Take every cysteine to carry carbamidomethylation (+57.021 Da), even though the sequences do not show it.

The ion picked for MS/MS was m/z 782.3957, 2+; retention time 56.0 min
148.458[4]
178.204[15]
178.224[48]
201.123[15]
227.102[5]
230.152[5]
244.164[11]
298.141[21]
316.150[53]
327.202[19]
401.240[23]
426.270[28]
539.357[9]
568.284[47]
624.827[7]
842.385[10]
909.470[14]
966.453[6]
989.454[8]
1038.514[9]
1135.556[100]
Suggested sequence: LSDIPEGK[GG]NMAFK
Estimated confidence: fair, 80%
Next best: LSDIPEGKNMAFK[GG] - speculative, 5%
Neutral mass: 1562.777 Da
Ion assignments, taking the likeliest candidate:
* 201.123 = b_2
* 227.102 = int PE
* 298.141 = b_3-H2O
* 316.150 = b_3
* 568.284 = y_9++
* 624.827 = y_10++
* 909.470 = y_7
* 1038.514 = y_8
* 1135.556 = y_9

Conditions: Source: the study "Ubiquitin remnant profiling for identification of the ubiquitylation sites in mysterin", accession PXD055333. The sample was sourced from Homo sapiens. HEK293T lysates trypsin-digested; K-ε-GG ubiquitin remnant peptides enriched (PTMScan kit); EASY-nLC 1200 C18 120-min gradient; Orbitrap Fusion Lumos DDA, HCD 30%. Cleavage enzyme: trypsin. Tandem mass spectra were obtained on Orbitrap Fusion Lumos by means of HCD fragmentation.